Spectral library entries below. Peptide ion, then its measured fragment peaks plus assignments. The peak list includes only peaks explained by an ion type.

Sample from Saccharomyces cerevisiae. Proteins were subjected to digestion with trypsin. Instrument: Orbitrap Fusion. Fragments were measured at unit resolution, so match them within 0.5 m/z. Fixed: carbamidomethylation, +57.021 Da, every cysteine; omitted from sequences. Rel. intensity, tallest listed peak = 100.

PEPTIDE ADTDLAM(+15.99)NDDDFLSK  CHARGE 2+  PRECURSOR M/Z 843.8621
* 330.17   5 <y3-NH3>
* 347.21   20 <y3>
* 385.13   7 <b4-H2O>
* 403.22   13 <b4>
* 404.18   3 <b4 M+1>
* 488.34   10 <a5>
* 494.31   27 <y4>
* 495.26   8 <y4 M+1>
* 498.26   18 <b5-H2O>
* 516.35   43 <b5>
* 517.27   17 <b5 M+1>
* 569.30   17 <b6-H2O>
* 586.56   7 <y10++>
* 587.31   40 <b6>
* 588.26   14 <b6 M+1>
* 609.34   20 <y5>
* 610.39   6 <y5 M+1>
* 716.30   18 <b7-H2O>
* 724.46   23 <y6>
* 734.35   35 <b7>
* 735.34   12 <b7 M+1>
* 751.01   35 <y13++>
* 835.19   68 <prec-H2O++>
* 953.51   77 <y8>
* 954.48   35 <y8 M+1>
* 963.47   9 <b9>
* 964.45   5 <b9 M+1>
* 1100.52   90 <y9>
* 1101.53   57 <y9 M+1>
* 1171.58   100 <y10>
* 1172.54   88 <y10 M+1>
* 1193.53   17 <b11>
* 1194.54   7 <b11 M+1>
* 1267.64   4 <y11-NH3>
* 1284.70   15 <y11>
* 1322.58   5 <b12-H2O>
* 1323.62   8 <b12-NH3>
* 1340.56   15 <b12>
* 1341.65   9 <b12 M+1>
* 1399.58   3 <y12>
* 1435.60   9 <b13-H2O>
* 1436.71   14 <b13-NH3>
* 1437.62   7 <b13-NH3 M+1>
* 1453.65   20 <b13>
* 1454.58   17 <b13 M+1>
* 1522.67   4 <b14-H2O>
* 1523.77   4 <b14-NH3>
* 1524.67   3 <b14-NH3 M+1>
* 1540.74   10 <b14>
* 1541.71   5 <b14 M+1>
ID confidence: 99%